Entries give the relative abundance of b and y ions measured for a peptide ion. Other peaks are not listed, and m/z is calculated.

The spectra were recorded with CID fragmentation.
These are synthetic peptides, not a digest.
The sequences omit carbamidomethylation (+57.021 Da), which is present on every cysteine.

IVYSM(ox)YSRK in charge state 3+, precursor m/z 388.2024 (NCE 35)
147.113(1) "y1"
213.160(87) "b2"
350.676(2) "y5^2"
376.223(10) "b3"
394.192(4) "y6^2"
463.255(1) "b4"
475.724(999) "y7^2"
508.747(1) "b8^2"
525.258(149) "y8^2"
553.309(2) "y4"
610.291(1) "b5"
787.377(1) "y6"

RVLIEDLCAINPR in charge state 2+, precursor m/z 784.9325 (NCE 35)
256.177(14) "b2"
272.172(60) "y2"
363.711(2) "b6^2"
369.261(60) "b3"
386.215(27) "y3"
420.253(5) "b7^2"
422.229(2) "y7^2"
479.742(4) "y8^2"
482.345(28) "b4"
499.299(36) "y4"
500.268(20) "b8^2"
535.787(6) "b9^2"
544.264(5) "y9^2"
570.336(38) "y5"
592.329(7) "b10^2"
600.806(6) "y10^2"
611.388(141) "b5"
649.350(13) "b11^2"
657.348(11) "y11^2"
726.414(872) "b6"
730.366(72) "y6"
839.499(35) "b7"
843.451(999) "y7"
958.477(202) "y8"
999.529(34) "b8"
1070.566(92) "b9"
1087.520(74) "y9"
1183.650(117) "b10"
1200.604(69) "y10"
1297.693(196) "b11"
1313.688(79) "y11"
1394.746(20) "b12"
1412.757(108) "y12"

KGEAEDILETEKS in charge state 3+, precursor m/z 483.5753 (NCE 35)
182.097(1) "y3^2"
232.621(9) "y4^2"
234.145(20) "y2"
258.127(8) "b5^2"
297.142(26) "y5^2"
315.640(3) "b6^2"
353.685(136) "y6^2"
363.187(55) "y3"
372.182(115) "b7^2"
386.203(9) "b4"
410.227(13) "y7^2"
428.724(363) "b8^2"
464.235(235) "y4"
467.740(14) "y8^2"
493.245(78) "b9^2"
515.246(16) "b5"
532.261(2) "y9^2"
543.769(52) "b10^2"
567.780(1) "y10^2"
593.278(312) "y5"
608.291(60) "b11^2"
630.273(157) "b6"
632.301(12) "y11^2"
672.338(999) "b12^2"
706.362(100) "y6"
743.357(450) "b7"
819.446(2) "y7"
856.441(85) "b8"
985.484(22) "b9"
1086.531(3) "b10"
1215.574(53) "b11"

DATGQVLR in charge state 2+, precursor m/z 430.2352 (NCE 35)
175.119(210) "y1"
187.071(356) "b2"
258.169(12) "y4^2"
288.119(608) "b3"
288.203(608) "y2"
337.203(727) "y6^2"
345.140(53) "b4"
372.722(28) "y7^2"
387.271(261) "y3"
473.199(106) "b5"
515.330(194) "y4"
572.267(951) "b6"
572.352(951) "y5"
673.399(999) "y6"
685.352(202) "b7"
744.436(2) "y7"

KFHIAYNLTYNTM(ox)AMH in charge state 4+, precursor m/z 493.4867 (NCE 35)
156.077(357) "y1"
199.788(33) "b5^3"
207.118(40) "b3^2"
253.099(431) "y4^2"
254.143(40) "b6^3"
263.660(92) "b4^2"
276.171(36) "b2"
287.117(48) "y2"
292.157(9) "b7^3"
299.179(314) "b5^2"
303.622(124) "y5^2"
358.154(317) "y3"
360.644(180) "y6^2"
363.534(308) "b9^3"
380.711(859) "b6^2"
413.230(221) "b3"
417.889(22) "b10^3"
437.732(203) "b7^2"
442.175(125) "y7^2"
455.903(162) "b11^3"
489.586(2) "b12^3"
492.699(4) "y8^2"
494.274(129) "b8^2"
505.190(227) "y4"
526.314(134) "b4"
538.598(273) "b13^3"
544.798(999) "b9^2"
549.241(43) "y9^2"
562.277(78) "b14^3"
597.351(307) "b5"
605.957(249) "b15^3"
606.237(249) "y5"
606.263(249) "y10^2"
626.330(396) "b10^2"
683.351(623) "b11^2"
687.794(30) "y11^2"
720.280(178) "y6"
723.313(15) "y12^2"
760.414(247) "b6"
779.855(17) "y13^2"
807.393(19) "b13^2"
842.911(19) "b14^2"
848.385(29) "y14^2"
874.457(35) "b7"
883.344(64) "y7"
984.391(4) "y8"
987.541(8) "b8"
1088.589(8) "b9"
1097.475(2) "y9"

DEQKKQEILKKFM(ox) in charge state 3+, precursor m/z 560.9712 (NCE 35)
166.053(51) "y1"
221.112(12) "y3^2"
245.077(237) "b2"
251.119(22) "b4^2"
285.159(17) "y4^2"
313.122(211) "y2"
315.166(23) "b5^2"
341.701(124) "y5^2"
373.135(129) "b3"
379.196(64) "b6^2"
398.243(16) "y6^2"
441.217(293) "y3"
443.717(92) "b7^2"
462.765(64) "y7^2"
500.259(411) "b8^2"
501.230(237) "b4"
526.794(346) "y8^2"
569.312(553) "y4"
590.842(471) "y9^2"
620.848(130) "b10^2"
629.325(172) "b5"
654.889(581) "y10^2"
682.396(999) "y5"
684.896(292) "b11^2"
718.918(349) "y11^2"
757.384(149) "b6"
758.430(326) "b12^2"
783.440(29) "y12^2"
795.480(233) "y6"
886.427(212) "b7"
924.522(89) "y7"
999.511(47) "b8"
1052.581(19) "y8"
1112.595(30) "b9"
1180.676(9) "y9"
1240.690(13) "b10"

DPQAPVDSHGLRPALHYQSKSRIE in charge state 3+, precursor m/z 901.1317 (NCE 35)
261.145(1) "y2"
341.146(17) "b3"
360.206(1) "y6^2"
412.183(55) "b4"
417.246(1) "y3"
424.235(1) "y7^2"
474.215(1) "b9^2"
502.725(1) "b10^2"
504.278(9) "y4"
505.767(5) "y8^2"
509.235(2) "b5"
559.267(2) "b11^2"
574.296(7) "y9^2"
608.304(19) "b6"
630.838(8) "y10^2"
632.373(7) "y5"
637.318(6) "b12^2"
666.357(3) "y11^2"
714.883(24) "y12^2"
719.405(14) "y6"
721.363(4) "b14^2"
723.331(24) "b7"
777.905(12) "b15^2"
792.934(25) "y13^2"
810.363(7) "b8"
846.434(21) "b16^2"
847.463(17) "y7"
877.987(51) "y15^2"
927.966(7) "b17^2"
946.516(28) "y16^2"
947.422(8) "b9"
990.032(258) "y17^2"
991.995(12) "b18^2"
1004.443(3) "b10"
1010.527(17) "y8"
1035.511(3) "b19^2"
1047.546(45) "y18^2"
1097.080(24) "y19^2"
1099.559(12) "b20^2"
1117.527(7) "b11"
1145.606(999) "y20^2"
1147.585(25) "y9"
1181.125(394) "y21^2"
1221.125(2) "b22^2"
1245.154(17) "y22^2"
1260.670(5) "y10"
1273.628(6) "b12"
1277.667(1) "b23^2"
1293.680(1) "y23^2"
1331.707(2) "y11"
1370.681(1) "b13"
1428.759(10) "y12"
1441.718(1) "b14"
1554.802(1) "b15"
1697.945(1) "y14"

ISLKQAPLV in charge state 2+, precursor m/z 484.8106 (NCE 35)
201.123(112) "b2"
221.655(1) "b4^2"
231.170(41) "y2"
285.684(1) "b5^2"
314.207(20) "b3"
321.203(5) "b6^2"
328.211(548) "y6^2"
328.223(548) "y3"
399.260(56) "y4"
426.271(999) "b8^2"
428.269(40) "y8^2"
442.302(39) "b4"
527.319(31) "y5"
570.361(61) "b5"
641.398(732) "b6"
655.414(158) "y6"
738.451(106) "b7"
768.498(323) "y7"
851.535(389) "b8"
855.530(121) "y8"

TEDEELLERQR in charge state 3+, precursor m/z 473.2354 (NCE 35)
175.119(1) "y1"
230.143(5) "y3^2"
231.098(74) "b2"
294.664(4) "y4^2"
303.178(1) "y2"
346.124(10) "b3"
351.206(12) "y5^2"
407.748(28) "y6^2"
459.279(4) "y3"
472.270(1) "y7^2"
536.791(52) "y8^2"
558.264(1) "b9^2"
588.321(1) "y4"
594.304(999) "y9^2"
604.210(2) "b5"
622.294(1) "b10^2"
658.826(95) "y10^2"
701.405(1) "y5"
717.294(1) "b6"
814.489(1) "y6"
830.378(1) "b7"
959.420(1) "b8"

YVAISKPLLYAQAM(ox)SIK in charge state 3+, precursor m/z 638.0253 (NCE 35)
260.197(5) "y2"
263.139(79) "b2"
283.154(1) "y5^2"
334.176(36) "b3"
347.184(23) "y6^2"
347.229(23) "y3"
380.224(2) "b7^2"
382.702(11) "y7^2"
436.766(8) "b8^2"
447.260(31) "b4"
464.234(44) "y8^2"
493.308(2) "b9^2"
494.264(38) "y4"
520.776(11) "y9^2"
534.292(17) "b5"
565.301(58) "y5"
574.839(23) "b10^2"
577.318(4) "y10^2"
610.358(51) "b11^2"
625.844(33) "y11^2"
662.387(4) "b6"
674.387(32) "b12^2"
689.892(29) "y12^2"
693.360(82) "y6"
709.906(18) "b13^2"
733.408(161) "y13^2"
759.440(1) "b7"
764.397(59) "y7"
783.423(25) "b14^2"
789.950(105) "y14^2"
825.468(999) "y15^2"
826.939(86) "b15^2"
872.524(9) "b8"
875.003(33) "y16^2"
883.482(15) "b16^2"
927.460(29) "y8"
985.608(34) "b9"
1040.544(1) "y9"
1148.671(14) "b10"
1219.708(3) "b11"
1250.681(6) "y11"

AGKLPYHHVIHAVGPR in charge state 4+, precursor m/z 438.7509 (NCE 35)
129.066(35) "b2"
129.084(35) "b3^2"
165.100(1) "y3^2"
175.119(20) "y1"
214.634(8) "y4^2"
234.152(6) "b5^2"
250.153(43) "y5^2"
250.485(43) "y7^3"
256.478(1) "b7^3"
257.161(28) "b3"
272.172(20) "y2"
302.164(11) "b8^3"
315.684(8) "b6^2"
318.682(199) "y6^2"
329.193(587) "y3"
329.195(587) "y9^3"
335.187(2) "b9^3"
370.245(276) "b4"
372.882(1) "b10^3"
374.881(193) "y10^3"
375.224(193) "y7^2"
384.214(129) "b7^2"
418.568(622) "b11^3"
424.759(103) "y8^2"
428.262(237) "y4"
429.235(82) "y11^3"
452.743(62) "b8^2"
461.586(610) "y12^3"
467.298(25) "b5"
475.270(70) "b13^3"
493.288(341) "y9^2"
494.277(272) "b14^3"
499.281(999) "y13^3"
499.299(999) "y5"
502.277(123) "b9^2"
541.979(144) "y14^3"
558.819(201) "b10^2"
560.986(197) "y15^3"
561.818(175) "y10^2"
627.349(279) "b11^2"
630.361(78) "b6"
636.358(62) "y6"
643.349(48) "y11^2"
662.867(121) "b12^2"
691.876(162) "y12^2"
712.401(4) "b13^2"
748.418(42) "y13^2"
749.442(107) "y7"
767.420(60) "b7"
789.439(1) "b15^2"
812.465(2) "y14^2"
848.510(17) "y8"
904.479(2) "b8"
985.569(6) "y9"
1003.547(4) "b9"
1116.631(5) "b10"